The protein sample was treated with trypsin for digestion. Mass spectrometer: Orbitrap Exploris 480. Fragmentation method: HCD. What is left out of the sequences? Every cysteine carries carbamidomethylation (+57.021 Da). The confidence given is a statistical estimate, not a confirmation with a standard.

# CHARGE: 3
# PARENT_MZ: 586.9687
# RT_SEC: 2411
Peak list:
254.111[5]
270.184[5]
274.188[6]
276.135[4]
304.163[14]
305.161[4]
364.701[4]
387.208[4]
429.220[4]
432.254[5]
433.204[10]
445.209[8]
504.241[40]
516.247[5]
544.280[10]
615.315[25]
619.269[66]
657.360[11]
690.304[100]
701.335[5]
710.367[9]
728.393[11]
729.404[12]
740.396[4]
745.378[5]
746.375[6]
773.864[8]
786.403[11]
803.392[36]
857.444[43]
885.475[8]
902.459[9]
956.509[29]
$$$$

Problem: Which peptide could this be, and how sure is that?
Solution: APAFEVIEVLADAEER
Assignment confidence: confident, 99%
Could also be: none

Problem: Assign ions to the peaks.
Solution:
304.163,y2+
433.204,y3+
445.209,internal-PAFE
504.241,y4+
516.247,b5+
544.280,internal-PAFEV
615.315,b6+
619.269,y5+
657.360,internal-PAFEVI
690.304,y6+
728.393,b7+
803.392,y7+
857.444,b8+
902.459,y8+
956.509,b9+

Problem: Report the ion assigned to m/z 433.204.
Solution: The peak at m/z 433.204 belongs to y3+, i.e. the last 3 residues (EER), charge 1+.

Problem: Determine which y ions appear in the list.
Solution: y2, y3, y4, y5, y6, y7 and y8.

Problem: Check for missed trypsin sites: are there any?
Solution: Missed sites: 0.